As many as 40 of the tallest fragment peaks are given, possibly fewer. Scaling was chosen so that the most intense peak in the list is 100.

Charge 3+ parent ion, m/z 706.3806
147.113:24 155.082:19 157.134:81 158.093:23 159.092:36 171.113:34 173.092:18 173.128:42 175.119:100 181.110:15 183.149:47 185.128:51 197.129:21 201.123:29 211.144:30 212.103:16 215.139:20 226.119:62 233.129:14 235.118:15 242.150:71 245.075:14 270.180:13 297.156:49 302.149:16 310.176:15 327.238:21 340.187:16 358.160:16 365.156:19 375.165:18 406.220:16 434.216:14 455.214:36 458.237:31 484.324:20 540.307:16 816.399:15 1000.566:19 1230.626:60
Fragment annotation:
y1: 175.119
a2: 157.134
b3: 242.150
y11: 1230.626
b2: 185.128
internal PQA: 297.156
imm W: 159.092
y4: 458.237
y1-NH3: 158.093
internal PGF: 302.149
y7: 816.399
internal PQAH: 434.216
internal GLV: 270.180
Best candidate: ALGLVPQAHPGFLTAWPADR
Reliability: very likely, 90%
Molecular formula: C99H149N27O25 | Error: -0.9 ppm | Intensity explained: 47% | Taxon: Homo sapiens | Order not fixed by the main ion series: A1-L2, L4-H9, P10-L13, T14-W16, P17-D19

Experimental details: The sample is from Homo sapiens. Sample details: material: urinary exosomes. The digestion used trypsin. Fragmented by HCD.